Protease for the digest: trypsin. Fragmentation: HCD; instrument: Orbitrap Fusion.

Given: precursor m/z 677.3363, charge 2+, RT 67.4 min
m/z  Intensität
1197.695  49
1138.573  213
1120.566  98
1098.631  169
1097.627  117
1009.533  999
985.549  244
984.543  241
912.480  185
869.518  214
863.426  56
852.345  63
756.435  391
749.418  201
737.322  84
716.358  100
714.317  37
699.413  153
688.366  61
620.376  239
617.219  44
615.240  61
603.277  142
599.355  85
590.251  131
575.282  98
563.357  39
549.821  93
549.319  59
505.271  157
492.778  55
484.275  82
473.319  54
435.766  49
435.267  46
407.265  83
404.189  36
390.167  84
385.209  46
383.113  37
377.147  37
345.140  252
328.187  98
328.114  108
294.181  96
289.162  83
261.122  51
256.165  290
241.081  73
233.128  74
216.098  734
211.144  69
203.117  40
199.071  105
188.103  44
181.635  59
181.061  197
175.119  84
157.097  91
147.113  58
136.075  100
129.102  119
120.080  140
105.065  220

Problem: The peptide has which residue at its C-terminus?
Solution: Lysine [K].

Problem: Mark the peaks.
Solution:
120.080: Imm-F
129.102: y1-H2O
136.075: Imm-Y
147.113: y1
157.097: internal-GV
188.103: a2
199.071: b2-NH3
216.098: b2
233.128: internal-PY-CO
261.122: internal-PY
294.181: y2
328.114: b3-NH3
345.140: b3
390.167: internal-EPY
407.265: y3
505.271: y9^2
563.357: y5
603.277: internal-PYEGGV
620.376: y6
749.418: y7
912.480: y8
1009.533: y9
1120.566: y10-H2O
1138.573: y10

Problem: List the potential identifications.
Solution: SQEPYEGGVLFK
Confidence: 0.99

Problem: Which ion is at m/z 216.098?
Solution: Ion: b2. m/z: 216.098. Corresponds to the first 2 residues (SQ), charge 1+.

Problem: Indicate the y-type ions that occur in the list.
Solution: y1, y2, y3, y5, y6, y7, y8, y9 and y10.

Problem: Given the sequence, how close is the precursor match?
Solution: theoretical_mz=677.3379; error=-2.4 ppm.